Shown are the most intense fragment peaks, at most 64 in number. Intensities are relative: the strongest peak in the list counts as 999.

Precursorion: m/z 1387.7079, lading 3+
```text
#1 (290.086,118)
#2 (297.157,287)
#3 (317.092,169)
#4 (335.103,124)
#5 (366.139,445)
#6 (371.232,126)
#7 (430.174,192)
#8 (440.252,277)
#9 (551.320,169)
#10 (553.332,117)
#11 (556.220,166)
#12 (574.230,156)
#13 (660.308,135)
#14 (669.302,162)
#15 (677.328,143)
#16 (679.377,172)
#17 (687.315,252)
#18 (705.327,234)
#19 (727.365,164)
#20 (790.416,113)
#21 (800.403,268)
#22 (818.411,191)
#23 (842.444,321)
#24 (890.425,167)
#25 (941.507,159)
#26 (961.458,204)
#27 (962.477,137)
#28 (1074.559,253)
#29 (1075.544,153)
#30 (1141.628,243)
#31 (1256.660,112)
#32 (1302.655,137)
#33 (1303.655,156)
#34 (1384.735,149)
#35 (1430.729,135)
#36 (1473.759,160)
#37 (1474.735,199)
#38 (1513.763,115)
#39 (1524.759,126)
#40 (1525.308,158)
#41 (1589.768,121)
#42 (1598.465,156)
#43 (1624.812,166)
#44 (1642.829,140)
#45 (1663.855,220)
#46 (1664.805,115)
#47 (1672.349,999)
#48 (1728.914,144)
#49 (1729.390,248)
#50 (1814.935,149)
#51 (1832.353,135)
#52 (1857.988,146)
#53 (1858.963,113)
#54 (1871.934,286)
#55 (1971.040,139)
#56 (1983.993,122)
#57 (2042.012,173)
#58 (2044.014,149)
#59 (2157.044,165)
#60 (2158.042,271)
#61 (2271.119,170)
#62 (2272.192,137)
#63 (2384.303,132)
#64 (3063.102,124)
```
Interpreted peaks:
- 551.320: y4
- 679.377: y5 +Q
- 842.444: y6 +Y
- 941.507: y7 +V
- 1141.628: y9 +SL
- 1256.660: y10 +D
- 1384.735: y11 +K
- 1513.763: y12 +E
- 1642.829: y13 +E
- 1871.934: y15 +TQ
- 1971.040: y16 +V
- 2042.012: y17 +A
- 2157.044: y18 +D
- 1473.759: y25^2
- 1672.349: y29^2
- 1728.914: y30^2 +L
- 335.103: b3 +SC(cam)S
- 705.327: b7
- 818.411: b8 +L
- 1302.655: b13
- 371.232: y3-NH3
- 1624.812: y13-H2O
- 1663.855: y29-NH3^2
- 317.092: b3-H2O
- 430.174: b4-H2O
- 574.230: b6-H2O
- 687.315: b7-H2O
- 800.403: b8-H2O
- 2272.192: b22-H2O
- 677.328: a7
- 790.416: a8
- 297.157: internal-PAQ
- 1303.655: b13 isotope
- 2158.042: y18 isotope
Proposed peptide: SC(cam)SLSGLLPAQTSLEYALLDAVTQEEKDSLVYQYLQK
Conf.: 99%
Mods: carbamidomethylation on C2; Elemental formula: C184H294N44O63S; Backbone bonds with an ion: 18 of 36; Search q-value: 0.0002; Residues whose order the peaks leave open: S1-S3, L4-L7, P9-T12, L14-L19, T23-Q24, S29-L30, Y34-K37

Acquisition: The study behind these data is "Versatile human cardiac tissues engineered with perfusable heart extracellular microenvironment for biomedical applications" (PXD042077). The sample derives from Sus scrofa domesticus. Conditions of this sample: material: decellularized heart extracellular matrix hydrogel. Proteins were cut into peptides with trypsin. MS instrument: Q Exactive HF | fragmentation: HCD.